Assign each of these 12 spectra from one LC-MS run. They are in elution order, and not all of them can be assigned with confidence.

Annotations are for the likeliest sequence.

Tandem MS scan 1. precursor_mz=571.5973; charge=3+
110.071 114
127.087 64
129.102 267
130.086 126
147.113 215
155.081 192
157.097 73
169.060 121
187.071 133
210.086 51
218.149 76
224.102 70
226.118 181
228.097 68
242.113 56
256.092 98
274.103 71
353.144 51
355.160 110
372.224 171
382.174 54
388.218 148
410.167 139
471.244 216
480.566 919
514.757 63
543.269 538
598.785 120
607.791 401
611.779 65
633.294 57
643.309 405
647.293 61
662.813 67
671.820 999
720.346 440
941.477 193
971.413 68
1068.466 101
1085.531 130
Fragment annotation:
ion	m/z
y1	147.113
y2	218.149
y4	388.218
y10	941.477
y10++	471.244
y11++	514.757
y12	1085.531
y12++	543.269
y13++	607.791
y14++	643.309
y15++	671.820
y16++	720.346
y16+++	480.566
b2	187.071
b3	274.103
y1-H2O	129.102
y1-NH3	130.086
y13-H2O++	598.785
y15-H2O++	662.813
b2-H2O	169.060
b3-H2O	256.092
b4-H2O	353.144
b5-H2O	410.167
int(PG-CO)	127.087
int(PG)	155.081
int(GSP-H2O)	224.102
int(PGA)	226.118
int(GSP)	242.113
int(PGAE)	355.160
ID: EGSPGAEGSPGRDGAP[Oxidation]GAK, very low; EGSPGAEGSP[Oxidation]GRDGAPGAK, very low
The peaks do not settle the modification site.

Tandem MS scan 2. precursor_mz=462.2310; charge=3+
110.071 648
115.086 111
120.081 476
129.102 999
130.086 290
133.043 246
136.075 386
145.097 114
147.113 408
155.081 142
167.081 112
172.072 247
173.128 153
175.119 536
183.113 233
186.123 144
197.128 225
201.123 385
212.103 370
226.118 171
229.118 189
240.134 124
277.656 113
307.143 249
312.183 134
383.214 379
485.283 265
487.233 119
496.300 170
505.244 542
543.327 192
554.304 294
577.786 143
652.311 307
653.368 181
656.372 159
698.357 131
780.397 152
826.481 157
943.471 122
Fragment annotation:
ion	m/z
y1	147.113
y2	307.143
y4	505.244
y5	652.311
y7	943.471
y9++	577.786
b2	229.118
y1-H2O	129.102
y1-NH3	130.086
y4-H2O	487.233
a2	201.123
F immonium	120.081
C(cam) immonium	133.043
Y immonium	136.075
ID: IDPNYKFPTC[Carbamidomethyl]K at M+2, very high
PTMs: carbamidomethylation on C10 | Calculated monoisotopic mass: 1381.6700 Da | Taxon: Mus musculus | Residues the ladder does not order: I1-D2, P3-N4, Y5-K6, P8-T9

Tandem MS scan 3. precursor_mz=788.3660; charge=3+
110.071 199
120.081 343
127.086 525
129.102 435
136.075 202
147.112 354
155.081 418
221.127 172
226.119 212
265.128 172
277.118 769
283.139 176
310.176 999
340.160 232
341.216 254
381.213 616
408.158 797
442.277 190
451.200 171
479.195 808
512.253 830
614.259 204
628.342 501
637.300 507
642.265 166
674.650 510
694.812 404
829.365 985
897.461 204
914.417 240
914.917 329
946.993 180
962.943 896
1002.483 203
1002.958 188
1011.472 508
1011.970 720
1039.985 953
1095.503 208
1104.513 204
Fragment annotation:
ion	m/z
y4	442.277
y6	628.342
y12++	637.300
y13++	694.812
y16++	829.365
y18++	914.417
y19++	962.943
y20++	1011.472
y21++	1039.985
b2	155.081
b3	283.139
b4	340.160
y20-NH3++	1002.958
y22-NH3++	1095.503
b3-H2O	265.128
a2	127.086
int(PQ)	226.119
y18++ isotope	914.917
y20++ isotope	1011.970
ID: GPQGPPGLPGDDGMRGEDGEIGPR at M+2, high
PTMs: none | Calculated monoisotopic mass: 2360.0815 Da | Taxon: Mus musculus | Residues the ladder does not order: G1-P2, G7-L8, P9-D11, G13-D18, G19-E20, I21-R24

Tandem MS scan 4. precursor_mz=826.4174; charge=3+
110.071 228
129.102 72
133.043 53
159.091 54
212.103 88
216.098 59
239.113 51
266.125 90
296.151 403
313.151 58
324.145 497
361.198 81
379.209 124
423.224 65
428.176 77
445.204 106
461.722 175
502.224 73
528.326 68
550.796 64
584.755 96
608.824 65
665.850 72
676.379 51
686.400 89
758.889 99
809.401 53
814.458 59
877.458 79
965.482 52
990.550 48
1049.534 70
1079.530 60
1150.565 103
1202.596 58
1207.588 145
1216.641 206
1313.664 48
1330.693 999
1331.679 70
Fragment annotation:
ion	m/z
y8	877.458
y9	990.550
y11	1216.641
y11++	608.824
y19++	1049.534
b2	266.125
b3	379.209
b6	686.400
b7	814.458
b10++	550.796
y1-H2O	129.102
b3-H2O	361.198
H immonium	110.071
C(cam) immonium	133.043
ID: HQLPPLQTNAC[Carbamidomethyl]PELSSLEKGEK at M+1, high
PTMs: carbamidomethylation on C11 | Calculated monoisotopic mass: 2475.2428 Da | Taxon: Mus musculus | Residues the ladder does not order: H1-Q2, P4-L6, T8-A10, P12-E13, S15-K22

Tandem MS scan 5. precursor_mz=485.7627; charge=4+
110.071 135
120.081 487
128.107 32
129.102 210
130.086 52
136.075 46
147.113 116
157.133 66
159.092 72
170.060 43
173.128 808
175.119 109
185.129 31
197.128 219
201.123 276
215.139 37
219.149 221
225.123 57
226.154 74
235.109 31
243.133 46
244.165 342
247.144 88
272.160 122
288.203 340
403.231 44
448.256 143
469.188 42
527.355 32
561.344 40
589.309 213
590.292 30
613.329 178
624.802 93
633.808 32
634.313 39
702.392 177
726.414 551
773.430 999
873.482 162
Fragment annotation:
ion	m/z
y1	147.113
y2	244.165
y4	448.256
y5	561.344
b2	243.133
b4	469.188
b10++	590.292
b11++	633.808
y1-H2O	129.102
y1-NH3	130.086
y2-H2O	226.154
b2-H2O	225.123
b11-H2O++	624.802
a2	215.139
H immonium	110.071
F immonium	120.081
b11++ isotope	634.313
ID: ELED[Dehydrated]FKLQHGSILGFPK, low; ELE[Dehydrated]DFKLQHGSILGFPK, very low; ELEDFKLQHGS[Dehydrated]ILGFPK, very low
The peaks do not settle the modification site.
Taxon: Mus musculus

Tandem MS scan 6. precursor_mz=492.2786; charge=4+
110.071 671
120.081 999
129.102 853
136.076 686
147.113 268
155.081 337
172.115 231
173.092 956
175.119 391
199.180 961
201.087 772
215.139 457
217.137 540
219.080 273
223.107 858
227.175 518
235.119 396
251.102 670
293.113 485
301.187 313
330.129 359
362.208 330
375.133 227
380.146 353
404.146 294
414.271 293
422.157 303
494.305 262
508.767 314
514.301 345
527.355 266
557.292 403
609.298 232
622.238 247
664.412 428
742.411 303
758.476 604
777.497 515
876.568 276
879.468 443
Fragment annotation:
ion	m/z
y1	175.119
y4	514.301
y6	742.411
y7	879.468
y8++	508.767
y9++	557.292
H immonium	110.071
ID: LSS[Dehydrated]LIILMPHHVEPLER, very low; LS[Dehydrated]SLIILMPHHVEPLER, very low
The peaks do not settle the modification site.

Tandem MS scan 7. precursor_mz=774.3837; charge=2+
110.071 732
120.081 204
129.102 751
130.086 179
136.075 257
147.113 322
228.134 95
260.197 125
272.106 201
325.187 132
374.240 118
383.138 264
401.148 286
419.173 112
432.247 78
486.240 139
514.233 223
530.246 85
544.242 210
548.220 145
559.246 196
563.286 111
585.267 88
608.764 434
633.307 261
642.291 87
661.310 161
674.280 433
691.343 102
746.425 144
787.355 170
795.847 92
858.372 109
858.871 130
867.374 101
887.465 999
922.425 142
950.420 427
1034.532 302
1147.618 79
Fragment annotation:
ion	m/z
y1	147.113
y4	432.247
y5	563.286
y6	691.343
y8	887.465
y9	1034.532
y10	1147.618
b2	272.106
b3	401.148
b4	514.233
y1-H2O	129.102
y1-NH3	130.086
b3-H2O	383.138
a4	486.240
int(PVQ)	325.187
int(PVQME)	585.267
int(PVQMEG)	642.291
F immonium	120.081
ID: C[Pyro-carbamidomethyl]KELFPVQMEGVK, moderate

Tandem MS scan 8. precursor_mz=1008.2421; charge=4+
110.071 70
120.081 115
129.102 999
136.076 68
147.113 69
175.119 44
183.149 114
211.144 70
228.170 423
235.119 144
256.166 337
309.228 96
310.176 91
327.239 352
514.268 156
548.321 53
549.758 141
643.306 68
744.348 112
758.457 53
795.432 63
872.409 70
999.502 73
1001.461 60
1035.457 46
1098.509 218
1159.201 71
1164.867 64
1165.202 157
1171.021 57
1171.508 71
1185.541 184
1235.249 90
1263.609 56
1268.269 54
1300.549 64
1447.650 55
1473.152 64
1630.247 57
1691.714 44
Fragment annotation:
ion	m/z
y1	147.113
y2	310.176
y4	514.268
y5	643.306
y6	744.348
y7	872.409
y8	1001.461
y9	1098.509
y9++	549.758
y10	1185.541
y11	1300.549
y12	1447.650
y14	1691.714
y19++	1171.021
y25++	1473.152
y30+++	1164.867
b2	228.170
b3	327.239
b15++	795.432
y1-H2O	129.102
b2-NH3	211.144
b3-H2O	309.228
int(PH)	235.119
int(PHSIL)	548.321
H immonium	110.071
F immonium	120.081
Y immonium	136.076
y30+++ isotope	1165.202
ID: VKVPLPHSILSESSDVC[Carbamidomethyl]LFTKDEFDSPEQTEGFYK at M+1, very high
PTMs: carbamidomethylation on C17 | Calculated monoisotopic mass: 4027.9401 Da | Taxon: Mus musculus | Residues the ladder does not order: V1-K2, P4-L5, P6-L10, S11-D15, C17-K21, D22-E23, G32-F33

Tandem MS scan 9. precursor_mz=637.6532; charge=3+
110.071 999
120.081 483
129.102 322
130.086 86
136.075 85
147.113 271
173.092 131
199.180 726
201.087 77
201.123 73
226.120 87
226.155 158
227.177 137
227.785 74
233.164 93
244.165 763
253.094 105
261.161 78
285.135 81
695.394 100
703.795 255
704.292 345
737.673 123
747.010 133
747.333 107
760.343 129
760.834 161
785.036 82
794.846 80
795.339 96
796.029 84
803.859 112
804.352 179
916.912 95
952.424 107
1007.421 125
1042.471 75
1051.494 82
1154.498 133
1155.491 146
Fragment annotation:
ion	m/z
y1	147.113
b2	201.087
y1-H2O	129.102
y1-NH3	130.086
a2	173.092
F immonium	120.081
ID: AENLVENFLEKTDMAGK at M+2, low

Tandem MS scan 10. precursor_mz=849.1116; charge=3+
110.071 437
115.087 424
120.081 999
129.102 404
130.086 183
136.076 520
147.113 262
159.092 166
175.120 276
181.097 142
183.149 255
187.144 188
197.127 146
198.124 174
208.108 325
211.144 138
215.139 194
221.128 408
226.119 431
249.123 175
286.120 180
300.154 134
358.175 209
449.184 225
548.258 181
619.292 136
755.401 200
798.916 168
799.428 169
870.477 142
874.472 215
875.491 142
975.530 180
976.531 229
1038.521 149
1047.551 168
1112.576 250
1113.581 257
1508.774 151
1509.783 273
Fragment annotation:
ion	m/z
y1	175.120
y6	874.472
y7	975.530
y8	1112.576
y12	1508.774
b2	226.119
y17-NH3++	1038.521
b2-H2O	208.108
a2	198.124
int(PI-CO)	183.149
int(IT-CO)	187.144
int(IT-H2O)	197.127
int(PI)	211.144
int(IT)	215.139
int(DAL)	300.154
H immonium	110.071
F immonium	120.081
Y immonium	136.076
W immonium	159.092
y7 isotope	976.531
y8 isotope	1113.581
y12 isotope	1509.783
ID: QPPQPITWSPDALHTLYYFLR at M+2, moderate

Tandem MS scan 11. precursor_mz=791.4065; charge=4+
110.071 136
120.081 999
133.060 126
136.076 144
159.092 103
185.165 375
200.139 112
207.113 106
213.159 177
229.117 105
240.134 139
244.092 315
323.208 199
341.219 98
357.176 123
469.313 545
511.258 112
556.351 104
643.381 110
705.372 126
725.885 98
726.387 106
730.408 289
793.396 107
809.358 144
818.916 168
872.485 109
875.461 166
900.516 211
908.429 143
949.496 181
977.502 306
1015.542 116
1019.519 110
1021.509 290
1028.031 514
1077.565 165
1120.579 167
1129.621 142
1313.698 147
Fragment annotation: none made
ID: not identified

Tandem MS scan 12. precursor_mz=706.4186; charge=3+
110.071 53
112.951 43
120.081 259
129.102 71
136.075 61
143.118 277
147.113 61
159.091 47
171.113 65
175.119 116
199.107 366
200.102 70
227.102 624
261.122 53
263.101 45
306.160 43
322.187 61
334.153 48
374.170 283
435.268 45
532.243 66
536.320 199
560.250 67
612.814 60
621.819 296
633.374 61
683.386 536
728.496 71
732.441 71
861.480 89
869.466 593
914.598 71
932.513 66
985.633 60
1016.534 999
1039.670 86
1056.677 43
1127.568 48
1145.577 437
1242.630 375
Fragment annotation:
ion	m/z
y1	147.113
y6	728.496
y8	914.598
y9	985.633
y10	1056.677
b2	199.107
b6	633.374
b7	732.441
b8	861.480
b9	932.513
y1-H2O	129.102
a2	171.113
H immonium	110.071
ID: TPLHLAVEAQAASVLELLLK at M+1, very high
PTMs: none | Calculated monoisotopic mass: 2115.2303 Da | Taxon: Mus musculus | Residues the ladder does not order: T1-P2, L3-A6, S13-V14, L15-L19

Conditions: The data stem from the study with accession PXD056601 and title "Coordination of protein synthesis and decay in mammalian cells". Sample origin: Mus musculus. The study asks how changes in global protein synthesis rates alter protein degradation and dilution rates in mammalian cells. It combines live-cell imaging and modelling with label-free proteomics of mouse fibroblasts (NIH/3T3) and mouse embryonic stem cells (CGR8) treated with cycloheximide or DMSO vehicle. The peptides come from proteins digested with trypsin. Instrument: Orbitrap Exploris 480, HCD.